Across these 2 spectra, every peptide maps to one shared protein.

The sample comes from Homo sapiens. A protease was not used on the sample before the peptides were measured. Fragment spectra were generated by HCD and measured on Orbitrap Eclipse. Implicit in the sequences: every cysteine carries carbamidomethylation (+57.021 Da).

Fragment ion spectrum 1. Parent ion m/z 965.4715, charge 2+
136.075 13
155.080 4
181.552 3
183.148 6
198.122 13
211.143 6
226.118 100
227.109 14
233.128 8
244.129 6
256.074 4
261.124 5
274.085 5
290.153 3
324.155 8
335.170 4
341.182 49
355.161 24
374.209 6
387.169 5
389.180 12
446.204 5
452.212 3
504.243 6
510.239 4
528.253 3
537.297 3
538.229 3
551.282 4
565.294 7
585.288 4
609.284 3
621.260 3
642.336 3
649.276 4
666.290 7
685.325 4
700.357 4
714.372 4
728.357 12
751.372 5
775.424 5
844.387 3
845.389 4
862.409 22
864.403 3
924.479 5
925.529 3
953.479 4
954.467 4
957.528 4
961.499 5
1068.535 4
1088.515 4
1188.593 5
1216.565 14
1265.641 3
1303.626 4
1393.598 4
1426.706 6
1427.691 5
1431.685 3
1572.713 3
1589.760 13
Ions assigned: y2 +QP (244.129), y3 +P (341.182), y4 +Y (504.243), y9 (1068.535), b5 (538.229), b6 +Q (666.290), b8 +PV (862.409), b10 +PE (1088.515), b11 +Q (1216.565), b13 +PL (1426.706), b14 +Y (1589.760), y2-H2O (226.118), y3-NH3 (324.155), y8-H2O (953.479), y8-NH3 (954.467), b8-NH3 (845.389), int(PEQ) (355.161), int(PLY) (374.209), int(PYQ) (389.180), int(GPYQ) (446.204), int(PEQP) (452.212), int(PVPEQ) (551.282), int(PEQPL) (565.294), int(PEQPLY) (728.357), imm(Y) (136.075)
Assignment: GYGPYQPVPEQPLYPQP
Conf.: 0.99

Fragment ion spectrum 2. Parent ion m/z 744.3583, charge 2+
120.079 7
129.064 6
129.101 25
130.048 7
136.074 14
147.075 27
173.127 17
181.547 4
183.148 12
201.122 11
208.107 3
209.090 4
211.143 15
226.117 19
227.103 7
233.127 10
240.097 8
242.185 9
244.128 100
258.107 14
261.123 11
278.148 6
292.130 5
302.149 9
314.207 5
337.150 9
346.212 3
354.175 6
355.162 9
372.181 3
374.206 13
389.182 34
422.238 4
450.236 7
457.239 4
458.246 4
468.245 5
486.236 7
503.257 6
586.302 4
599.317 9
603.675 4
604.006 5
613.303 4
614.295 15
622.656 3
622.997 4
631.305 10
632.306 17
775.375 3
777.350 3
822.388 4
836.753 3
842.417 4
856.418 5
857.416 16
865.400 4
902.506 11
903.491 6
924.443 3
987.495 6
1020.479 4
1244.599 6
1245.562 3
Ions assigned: y1 +Q (147.075), y2 +P (244.128), y3 +Q (372.181), y5 +PY (632.306), y7 +PQ (857.416), y8 +Y (1020.479), b2 +EQ (258.107), b3 +P (355.162), b4 +L (468.245), b5 +Y (631.305), b7 +PQ (856.418), b10 +PYQ (1244.599), y1-H2O (129.064), y1-NH3 (130.048), y2-H2O (226.117), y2-NH3 (227.103), y3-H2O (354.175), b2-H2O (240.097), b3-H2O (337.150), b4-H2O (450.236), b5-H2O (613.303), int(PL-CO) (183.148), int(PL) (211.143), int(YP-CO) (233.127), int(YP) (261.123), int(YQ) (292.130), int(PLY) (374.206), int(YPQ) (389.182), int(YPQP) (486.236), int(PLYPQ) (599.317), int(PQPYQ) (614.295), imm(Y) (136.074)
Assignment: EQPLYPQPYQPQ
Conf.: 0.99

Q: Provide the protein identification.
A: Statherin (STATH, P02808).

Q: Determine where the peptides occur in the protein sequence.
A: GYGPYQPVPEQPLYPQP (36-52), EQPLYPQPYQPQ (45-56).

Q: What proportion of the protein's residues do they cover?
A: The peptides include 21 of the 62 residues of the protein (34%).